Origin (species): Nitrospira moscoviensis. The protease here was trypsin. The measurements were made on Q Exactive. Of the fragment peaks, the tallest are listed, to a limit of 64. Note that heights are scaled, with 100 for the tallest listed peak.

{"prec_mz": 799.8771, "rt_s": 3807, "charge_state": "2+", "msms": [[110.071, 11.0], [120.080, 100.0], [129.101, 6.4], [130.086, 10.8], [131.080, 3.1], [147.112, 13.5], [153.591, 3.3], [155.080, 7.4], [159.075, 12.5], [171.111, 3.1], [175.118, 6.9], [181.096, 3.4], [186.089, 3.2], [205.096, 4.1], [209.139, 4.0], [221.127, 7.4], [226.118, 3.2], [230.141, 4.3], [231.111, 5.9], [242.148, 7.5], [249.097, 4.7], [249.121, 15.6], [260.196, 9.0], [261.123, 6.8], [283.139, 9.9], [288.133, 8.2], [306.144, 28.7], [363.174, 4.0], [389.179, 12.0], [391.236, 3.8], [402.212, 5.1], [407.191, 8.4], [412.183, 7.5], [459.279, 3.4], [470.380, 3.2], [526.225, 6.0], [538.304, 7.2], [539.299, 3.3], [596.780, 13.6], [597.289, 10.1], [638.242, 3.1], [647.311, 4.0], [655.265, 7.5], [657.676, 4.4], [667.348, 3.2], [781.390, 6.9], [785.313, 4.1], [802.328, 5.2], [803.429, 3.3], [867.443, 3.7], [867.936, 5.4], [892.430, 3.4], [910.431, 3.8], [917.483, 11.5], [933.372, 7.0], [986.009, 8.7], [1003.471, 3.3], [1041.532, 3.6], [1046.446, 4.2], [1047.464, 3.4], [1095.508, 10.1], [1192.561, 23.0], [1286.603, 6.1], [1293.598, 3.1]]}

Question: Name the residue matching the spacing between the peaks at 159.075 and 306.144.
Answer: Here the gap is 147.069, a match for phenylalanine (F) with its residue mass of 147.068.

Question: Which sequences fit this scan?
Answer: TGFTPGQENEFMIK
Posterior probability: 99%

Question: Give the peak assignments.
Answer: immonium F 120.080, y1-18 129.101, y1-17 130.086, a2 131.080, y1 147.112, internal PG 155.080, b2 159.075, internal GF 205.096, internal FT-28 221.127, internal FT-18 231.111, internal FT 249.121, y2 260.196, internal PGQ 283.139, b3-18 288.133, b3 306.144, b4-18 389.179, y3 391.236, b4 407.191, internal PGQE 412.183, internal PGQEN 526.225, y4 538.304, y10^2 596.780, y11^2 647.311, internal PGQENE 655.265, y5 667.348, y6 781.390, y7 910.431, y9 1095.508, y10 1192.561, y11 1293.598

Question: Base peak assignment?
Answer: m/z 120.080: immonium F, the immonium ion of phenylalanine.